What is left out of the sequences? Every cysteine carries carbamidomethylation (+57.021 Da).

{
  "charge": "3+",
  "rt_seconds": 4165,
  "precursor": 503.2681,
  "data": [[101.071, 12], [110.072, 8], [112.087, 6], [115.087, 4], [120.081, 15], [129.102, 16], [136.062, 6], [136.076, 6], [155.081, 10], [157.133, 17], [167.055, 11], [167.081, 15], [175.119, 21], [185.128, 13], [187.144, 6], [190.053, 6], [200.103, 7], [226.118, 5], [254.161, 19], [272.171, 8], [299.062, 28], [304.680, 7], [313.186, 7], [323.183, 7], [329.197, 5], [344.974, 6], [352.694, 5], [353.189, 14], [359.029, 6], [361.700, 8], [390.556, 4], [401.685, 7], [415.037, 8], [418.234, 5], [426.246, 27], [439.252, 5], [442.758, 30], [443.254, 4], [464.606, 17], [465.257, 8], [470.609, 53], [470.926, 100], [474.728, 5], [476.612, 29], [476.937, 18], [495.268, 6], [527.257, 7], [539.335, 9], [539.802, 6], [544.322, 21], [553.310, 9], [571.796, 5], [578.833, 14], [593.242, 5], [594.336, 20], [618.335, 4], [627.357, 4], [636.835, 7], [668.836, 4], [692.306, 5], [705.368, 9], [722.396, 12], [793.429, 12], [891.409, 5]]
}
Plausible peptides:
* RPS(ph)PLAPRPPPSR - 0.99
Modified residues: phosphorylation on S3
Formula: C63H107N22O19P
Precursor mass error: +0.3 ppm
Explained intensity: 20%
Bonds covered: 5 of 12
Protein's organism: Homo sapiens
Fragment ions: 470.61 parent-H3PO4^3, 544.32 y(10)^2, 175.12 y(1), 254.16 b(2), 578.83 y(11)-H3PO4^2, 553.31 y(5), 323.18 b(3)-H3PO4, 112.09 immonium R-NH3, 439.25 y(8)^2, 627.36 y(12)-H3PO4^2

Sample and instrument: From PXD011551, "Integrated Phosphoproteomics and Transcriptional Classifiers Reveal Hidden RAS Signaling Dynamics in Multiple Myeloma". Organism(s): Homo sapiens. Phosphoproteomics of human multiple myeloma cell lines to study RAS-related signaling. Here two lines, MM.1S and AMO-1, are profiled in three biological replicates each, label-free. Sample details: health: multiple myeloma; strain: MM.1S; extract: phosphopeptide enrichment (Fe3+-IMAC). The enzyme used for digestion was trypsin. MS/MS on Q Exactive Plus, fragmentation by HCD.